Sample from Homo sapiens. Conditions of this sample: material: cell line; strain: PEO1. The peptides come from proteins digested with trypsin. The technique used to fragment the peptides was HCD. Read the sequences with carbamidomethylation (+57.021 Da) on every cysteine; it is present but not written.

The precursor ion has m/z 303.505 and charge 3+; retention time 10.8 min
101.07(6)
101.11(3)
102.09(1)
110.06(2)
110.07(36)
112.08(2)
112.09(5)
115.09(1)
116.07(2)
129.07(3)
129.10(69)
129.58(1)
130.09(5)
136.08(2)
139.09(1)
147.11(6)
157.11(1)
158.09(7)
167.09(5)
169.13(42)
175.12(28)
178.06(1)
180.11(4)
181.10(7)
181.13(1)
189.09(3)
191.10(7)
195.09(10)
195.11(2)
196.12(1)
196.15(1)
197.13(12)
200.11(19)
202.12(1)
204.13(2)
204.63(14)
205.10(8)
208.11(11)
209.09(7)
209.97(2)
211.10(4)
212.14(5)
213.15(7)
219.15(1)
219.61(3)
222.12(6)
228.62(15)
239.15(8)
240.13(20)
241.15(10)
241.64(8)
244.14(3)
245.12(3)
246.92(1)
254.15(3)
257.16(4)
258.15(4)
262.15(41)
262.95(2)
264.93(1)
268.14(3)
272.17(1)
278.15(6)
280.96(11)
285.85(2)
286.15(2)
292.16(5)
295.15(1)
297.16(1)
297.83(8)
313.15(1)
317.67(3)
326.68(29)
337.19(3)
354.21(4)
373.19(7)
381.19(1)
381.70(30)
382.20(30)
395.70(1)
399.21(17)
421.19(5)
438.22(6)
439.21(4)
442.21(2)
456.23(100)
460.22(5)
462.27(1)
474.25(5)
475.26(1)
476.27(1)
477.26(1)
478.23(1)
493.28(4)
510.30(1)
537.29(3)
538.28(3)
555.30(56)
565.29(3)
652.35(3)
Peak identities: {"imm Q": 101.07, "a1": 101.11, "imm H": 110.07, "imm R-NH3": 112.09, "y1-H2O": 157.11, "y1-NH3": 158.09, "int(GH-CO)": 167.09, "int(PV-CO)": 169.13, "y1": 175.12, "y3-H2O++": 191.10, "int(GH)": 195.09, "int(PV)": 197.13, "y3++": 200.11, "y4-H2O++": 219.61, "y4++": 228.62, "b2-H2O": 239.15, "b2-NH3": 240.13, "y2-H2O": 244.14, "y2-NH3": 245.12, "int(PVG)": 254.15, "b2": 257.16, "y2": 262.15, "y5++": 278.15, "prec-NH3+++": 297.83, "y6-H2O++": 317.67, "y6++": 326.68, "b3-NH3": 337.19, "b3": 354.21, "int(VGHS)": 381.19, "y7-H2O++": 381.70, "y7-NH3++": 382.20, "y3": 399.21, "y4-H2O": 438.22, "y4-NH3": 439.21, "y4": 456.23, "b5-NH3": 493.28, "b5": 510.30, "y5-H2O": 537.29, "y5-NH3": 538.28, "y5": 555.30, "y6": 652.35}
Likeliest peptide: KQPVGHSR, 0.99
Mods: none
Formula: C38H65N15O11
Calculated monoisotopic mass: 907.4988 Da
Observed mass: 907.493 Da
Order not fixed by the main ion series: K1-Q2